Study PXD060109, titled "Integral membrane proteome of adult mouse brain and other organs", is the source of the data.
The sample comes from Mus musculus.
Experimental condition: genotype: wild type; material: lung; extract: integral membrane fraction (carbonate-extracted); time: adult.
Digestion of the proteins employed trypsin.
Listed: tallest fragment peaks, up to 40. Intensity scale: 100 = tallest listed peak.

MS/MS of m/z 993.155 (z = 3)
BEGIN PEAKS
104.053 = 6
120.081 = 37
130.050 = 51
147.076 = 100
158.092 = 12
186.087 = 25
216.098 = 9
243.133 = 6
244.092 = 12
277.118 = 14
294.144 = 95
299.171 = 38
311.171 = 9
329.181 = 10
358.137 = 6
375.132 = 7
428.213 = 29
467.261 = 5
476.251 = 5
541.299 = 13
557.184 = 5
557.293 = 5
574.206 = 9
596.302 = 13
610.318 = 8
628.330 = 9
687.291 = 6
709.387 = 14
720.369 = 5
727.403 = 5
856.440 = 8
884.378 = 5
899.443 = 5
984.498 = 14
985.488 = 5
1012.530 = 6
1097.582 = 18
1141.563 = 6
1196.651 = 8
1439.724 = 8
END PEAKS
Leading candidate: NAIELSVEQLVNEMVSEDNQINTLFQ, 0.99
Mods: none; Elemental formula: C127H205N33O47S; Theoretical neutral mass: 2976.4386 Da; Explained intensity: 88%; Bonds covered: 13 of 25; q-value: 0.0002; Order not fixed by the main ion series: N1-A2, N12-E13, M14-L24
Identified fragments: 147.076 y1+ +Q, 294.144 y2+ +F, 186.087 b2+ +NA, 299.171 b3+ +I, 428.213 b4+ +E, 541.299 b5+ +L, 628.330 b6+ +S, 727.403 b7+ +V, 856.440 b8+ +E, 984.498 b9+ +Q, 1097.582 b10+ +L, 1196.651 b11+ +V, 1439.724 b13+ +NE, 130.050 y1-NH3+, 277.118 y2-NH3+, 610.318 b6-H2O+, 709.387 b7-H2O+, 158.092 a2+, 216.098 internal NT, 243.133 internal IE, 244.092 internal NE, 311.171 internal INT-H2O, 329.181 internal INT, 358.137 internal DNQ, 375.132 internal NEM, 476.251 internal NTLF, 104.053 imm M, 120.081 imm F